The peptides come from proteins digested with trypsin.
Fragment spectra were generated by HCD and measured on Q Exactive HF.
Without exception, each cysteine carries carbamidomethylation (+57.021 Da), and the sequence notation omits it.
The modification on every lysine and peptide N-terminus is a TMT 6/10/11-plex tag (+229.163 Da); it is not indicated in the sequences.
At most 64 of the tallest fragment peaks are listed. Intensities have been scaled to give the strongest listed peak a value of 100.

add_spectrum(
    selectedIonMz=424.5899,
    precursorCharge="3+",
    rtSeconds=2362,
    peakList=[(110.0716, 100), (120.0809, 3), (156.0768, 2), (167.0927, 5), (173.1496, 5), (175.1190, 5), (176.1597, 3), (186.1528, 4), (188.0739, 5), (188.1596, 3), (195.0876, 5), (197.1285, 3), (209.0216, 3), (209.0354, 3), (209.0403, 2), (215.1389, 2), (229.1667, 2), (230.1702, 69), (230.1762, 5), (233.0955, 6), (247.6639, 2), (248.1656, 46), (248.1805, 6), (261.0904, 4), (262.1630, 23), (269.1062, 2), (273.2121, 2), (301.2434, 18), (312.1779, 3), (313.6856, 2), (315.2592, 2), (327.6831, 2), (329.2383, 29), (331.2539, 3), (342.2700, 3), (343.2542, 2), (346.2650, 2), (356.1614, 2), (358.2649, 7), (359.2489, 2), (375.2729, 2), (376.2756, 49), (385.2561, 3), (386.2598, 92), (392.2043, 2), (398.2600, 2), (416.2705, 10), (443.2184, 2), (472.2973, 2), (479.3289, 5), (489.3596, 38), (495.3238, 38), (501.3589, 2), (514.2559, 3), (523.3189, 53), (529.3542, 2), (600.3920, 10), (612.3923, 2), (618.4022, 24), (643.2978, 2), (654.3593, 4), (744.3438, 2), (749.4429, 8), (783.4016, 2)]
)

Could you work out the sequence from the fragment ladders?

Neutral precursor mass: 1270.748 Da, from m/z 424.5899 at charge 3+.

y ladder as read from the C-terminus, with water plus a proton (19.018) as the base:
y1 376.2756: +357.2578 = K(+229.16)
y2 489.3596: +113.0840 = L/I
y3 618.4022: +129.0426 = E
y4 749.4429: +131.0407 = M
Difference between MH+ and the last y ion: 522.31 = possibly H + R, after taking off the terminal +229.16 (order not shown)

b-ion ladder, read starting at the N-terminus, from a single proton (1.007):
b1 329.2383: +328.2310 = V with the terminal +229.16
b2 386.2598: +57.0215 = G
b3 523.3189: +137.0591 = H
b4 654.3593: +131.0404 = M
b5 783.4016: +129.0423 = E
From the last b ion to the whole peptide (MH+ - H2O): 470.34 = possibly K(+229.16) + L/I (order not shown)

Record: peptide VGHMELK, matched; mass 1270.747 Da, calculated. The steps do not tell L from I, so the letters chosen there are not shown by the ladders.

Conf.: 0.99
Matched peaks:
110.0716: immonium H
167.0927: int(GH-CO)
195.0876: int(GH)
230.1702: tag ion
233.0955: int(ME-CO)
261.0904: int(ME)
262.1630: b3++
269.1062: int(HM)
301.2434: a1
327.6831: b4++
329.2383: b1
358.2649: a2
359.2489: y1-NH3
376.2756: y1
386.2598: b2
392.2043: b5++
489.3596: y2
495.3238: a3
523.3189: b3
600.3920: y3-H2O
618.4022: y3
654.3593: b4
749.4429: y4
783.4016: b5
Probable second peptide in the scan: VSITEAMHR [z=3] - y1 175.1190, y2 312.1779, b2 416.2705, y3 443.2184, y4 514.2559, b3 529.3542, y5 643.2978, y6 744.3438